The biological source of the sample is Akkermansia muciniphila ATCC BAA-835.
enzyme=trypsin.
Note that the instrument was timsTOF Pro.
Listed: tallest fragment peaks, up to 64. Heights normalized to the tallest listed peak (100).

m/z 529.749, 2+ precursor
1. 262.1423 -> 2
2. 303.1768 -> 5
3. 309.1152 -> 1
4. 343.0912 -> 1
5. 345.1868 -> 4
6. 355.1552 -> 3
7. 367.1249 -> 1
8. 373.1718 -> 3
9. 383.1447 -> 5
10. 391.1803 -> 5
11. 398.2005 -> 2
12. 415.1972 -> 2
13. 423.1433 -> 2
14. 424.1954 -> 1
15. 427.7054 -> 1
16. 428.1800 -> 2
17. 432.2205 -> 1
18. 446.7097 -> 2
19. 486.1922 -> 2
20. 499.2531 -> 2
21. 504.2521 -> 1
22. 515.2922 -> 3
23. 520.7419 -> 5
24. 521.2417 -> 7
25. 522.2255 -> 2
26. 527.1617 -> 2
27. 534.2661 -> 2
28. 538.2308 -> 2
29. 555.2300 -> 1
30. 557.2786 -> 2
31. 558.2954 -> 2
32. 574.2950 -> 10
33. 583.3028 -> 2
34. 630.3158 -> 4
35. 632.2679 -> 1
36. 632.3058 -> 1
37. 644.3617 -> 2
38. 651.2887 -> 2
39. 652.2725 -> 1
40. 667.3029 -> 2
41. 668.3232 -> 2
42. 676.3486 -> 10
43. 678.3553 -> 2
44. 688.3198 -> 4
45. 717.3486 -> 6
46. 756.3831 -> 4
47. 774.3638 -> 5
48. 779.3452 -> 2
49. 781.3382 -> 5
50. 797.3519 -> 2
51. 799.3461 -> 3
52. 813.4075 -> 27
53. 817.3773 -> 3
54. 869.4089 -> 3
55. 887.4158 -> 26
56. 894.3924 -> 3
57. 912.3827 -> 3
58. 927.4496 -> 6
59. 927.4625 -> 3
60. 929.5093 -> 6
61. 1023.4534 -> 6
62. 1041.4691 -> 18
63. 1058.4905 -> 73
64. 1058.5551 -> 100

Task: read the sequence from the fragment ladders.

The precursor appears at m/z 529.749 with charge 2+; its neutral mass is 1057.483 Da.

y series, reading in from the C-terminus, initial value water plus a proton (19.018):
y2 262.1423: +243.1245 = a gap that fits D + K, or R + S (order open)
y3 391.1803: +129.0380 = E
y ion 676.3486: +285.1683 = a gap of unknown composition
y ion 813.4075: +137.0589 = H
y ion 927.4496: +114.0421 = N
The last y ion falls 131.04 short of MH+, which corresponds to M

For the b series, read from the N-terminus and start from a proton (1.007):
b ion 383.1447: +382.1374 = a gap of unknown composition
b ion 555.2300: +172.0853 = a gap that fits A + T (order open)
b ion 668.3232: +113.0932 = L/I
b ion 797.3519: +129.0287 = E
b ion 912.3827: +115.0308 = D
Between the last b ion and the whole peptide (MH+ - H2O): 128.10 = K

Reading, N- to C-terminus: MNH[172.0853]LEDK (unresolved stretches are given as masses). Each L may be isoleucine.

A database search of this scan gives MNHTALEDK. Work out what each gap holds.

172.0853 = TA (calculated 172.085)
Its calculated mass is 1057.486 Da, and the precursor gives 1057.483.

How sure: 0.99
Identified fragments: 1058.4905 precursor+; 813.4075 y7+; 676.3486 y6+; 521.2417 precursor-NH3++; 927.4496 y8+; 520.7419 precursor-H2O++; 383.1447 b3+; 391.1803 y3+; 355.1552 a3+; 912.3827 b8+; 373.1718 y3-H2O+; 398.2005 y7-H2O++; 262.1423 y2+; 797.3519 b7+; 668.3232 b6+; 779.3452 b7-H2O+; 651.2887 b6-NH3+; 424.1954 int. NHTA; 555.2300 b5+